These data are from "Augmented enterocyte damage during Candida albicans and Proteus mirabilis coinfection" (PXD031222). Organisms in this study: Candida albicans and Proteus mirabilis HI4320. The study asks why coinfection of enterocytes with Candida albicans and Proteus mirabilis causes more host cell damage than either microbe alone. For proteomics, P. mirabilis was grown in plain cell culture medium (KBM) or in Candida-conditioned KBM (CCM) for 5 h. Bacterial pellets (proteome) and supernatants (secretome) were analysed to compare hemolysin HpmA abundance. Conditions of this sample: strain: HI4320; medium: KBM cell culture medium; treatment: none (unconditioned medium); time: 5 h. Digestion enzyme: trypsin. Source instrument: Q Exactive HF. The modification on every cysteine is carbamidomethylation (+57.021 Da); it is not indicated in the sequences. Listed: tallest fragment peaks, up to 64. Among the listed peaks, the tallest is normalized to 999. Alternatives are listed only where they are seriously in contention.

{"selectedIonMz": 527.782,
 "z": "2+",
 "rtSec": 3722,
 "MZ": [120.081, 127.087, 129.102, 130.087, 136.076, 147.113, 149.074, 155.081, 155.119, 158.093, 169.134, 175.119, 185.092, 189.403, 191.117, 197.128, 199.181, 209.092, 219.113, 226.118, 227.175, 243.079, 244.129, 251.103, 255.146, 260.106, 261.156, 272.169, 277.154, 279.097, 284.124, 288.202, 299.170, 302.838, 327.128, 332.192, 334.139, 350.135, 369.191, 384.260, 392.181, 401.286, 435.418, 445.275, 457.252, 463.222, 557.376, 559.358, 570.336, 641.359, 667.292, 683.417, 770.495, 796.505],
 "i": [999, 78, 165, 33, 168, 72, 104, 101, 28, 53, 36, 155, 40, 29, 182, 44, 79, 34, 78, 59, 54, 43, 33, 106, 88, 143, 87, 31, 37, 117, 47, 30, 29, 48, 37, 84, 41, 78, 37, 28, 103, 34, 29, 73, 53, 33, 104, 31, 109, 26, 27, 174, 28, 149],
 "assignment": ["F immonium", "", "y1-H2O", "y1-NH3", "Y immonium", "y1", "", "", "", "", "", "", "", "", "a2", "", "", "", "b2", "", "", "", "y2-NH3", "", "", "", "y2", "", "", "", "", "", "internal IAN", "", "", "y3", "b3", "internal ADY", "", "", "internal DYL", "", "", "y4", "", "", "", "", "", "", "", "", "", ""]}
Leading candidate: FADYLIANK, probability 99%
Mods: none; Molecular formula: C50H75N11O14; Intensity explained: 47%; Bonds covered: 6 of 8; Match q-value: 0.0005; Protein match: peptidoglycan lytic exotransglycosylase (mltC, B4EUQ6); Location: 153-161; Organism: Proteus mirabilis; Precursor neutral mass: 1053.549 Da; Residues the ladder does not order: F1-A2, Y4-L5